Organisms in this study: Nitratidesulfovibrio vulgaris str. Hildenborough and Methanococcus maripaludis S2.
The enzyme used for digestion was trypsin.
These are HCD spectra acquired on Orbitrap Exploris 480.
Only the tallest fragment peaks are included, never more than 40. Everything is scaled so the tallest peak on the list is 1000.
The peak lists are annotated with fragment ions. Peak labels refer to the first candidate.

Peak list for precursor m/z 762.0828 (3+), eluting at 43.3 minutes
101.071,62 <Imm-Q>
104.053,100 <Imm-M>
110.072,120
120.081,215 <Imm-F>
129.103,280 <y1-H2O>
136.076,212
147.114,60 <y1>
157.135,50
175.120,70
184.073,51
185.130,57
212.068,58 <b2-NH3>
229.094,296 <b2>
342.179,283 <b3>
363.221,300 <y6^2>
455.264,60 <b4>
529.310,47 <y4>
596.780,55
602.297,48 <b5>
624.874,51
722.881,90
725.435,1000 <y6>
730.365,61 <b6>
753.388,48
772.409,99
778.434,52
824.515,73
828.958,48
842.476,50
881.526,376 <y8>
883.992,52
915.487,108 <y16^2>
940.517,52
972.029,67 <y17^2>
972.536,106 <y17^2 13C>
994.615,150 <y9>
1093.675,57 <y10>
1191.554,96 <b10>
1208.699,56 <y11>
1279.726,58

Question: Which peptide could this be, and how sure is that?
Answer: NNLLM(+15.99)QFQADVLGVPVERPK 0.99

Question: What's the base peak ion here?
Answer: The ion y6 gives the peak at m/z 725.435; it corresponds to the last 6 residues (PVERPK), charge 1+.

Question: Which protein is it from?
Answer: Glycerol kinase (glpK, Q726H4, Nitratidesulfovibrio vulgaris), residues 413 to 432.

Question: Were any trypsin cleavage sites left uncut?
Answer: No missed cleavages.

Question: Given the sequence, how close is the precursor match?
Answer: The calculated value is m/z 762.0755, and the resulting error is +9.6 ppm.